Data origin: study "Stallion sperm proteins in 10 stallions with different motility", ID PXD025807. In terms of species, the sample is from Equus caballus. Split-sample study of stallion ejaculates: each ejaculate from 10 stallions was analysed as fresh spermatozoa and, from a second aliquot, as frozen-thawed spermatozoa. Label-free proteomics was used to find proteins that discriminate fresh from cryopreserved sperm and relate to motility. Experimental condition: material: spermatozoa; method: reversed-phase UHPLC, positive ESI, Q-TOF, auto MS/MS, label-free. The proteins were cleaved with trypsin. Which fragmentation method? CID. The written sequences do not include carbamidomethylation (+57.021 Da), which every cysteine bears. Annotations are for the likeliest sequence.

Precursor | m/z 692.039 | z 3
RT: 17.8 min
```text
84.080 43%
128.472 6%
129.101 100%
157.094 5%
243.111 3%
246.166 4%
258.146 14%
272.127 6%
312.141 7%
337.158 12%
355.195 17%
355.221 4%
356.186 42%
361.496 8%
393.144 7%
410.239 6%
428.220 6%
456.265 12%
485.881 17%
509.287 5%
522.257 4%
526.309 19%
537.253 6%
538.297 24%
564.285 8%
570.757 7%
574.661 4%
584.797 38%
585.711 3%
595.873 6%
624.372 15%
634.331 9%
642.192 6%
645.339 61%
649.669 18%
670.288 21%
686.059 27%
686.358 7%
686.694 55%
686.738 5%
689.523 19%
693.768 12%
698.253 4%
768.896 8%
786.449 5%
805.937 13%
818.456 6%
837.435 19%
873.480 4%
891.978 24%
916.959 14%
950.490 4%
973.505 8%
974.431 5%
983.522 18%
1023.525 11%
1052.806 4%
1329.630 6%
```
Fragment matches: 786.449 = y(7), 526.309 = y(9)^2 +HK, 768.896 = y(14)^2, 818.456 = y(15)^2 +V, 891.978 = y(16)^2 +F, 973.505 = y(17)^2 +Y, 538.297 = b(4), 1023.525 = b(9), 950.490 = b(17)^2, 686.358 = p-NH3^3, 84.080 = immonium K-NH3
Best candidate: KYFVGDEALHKGDVLQVR [90%]
PTMs: none | Organism: Equus caballus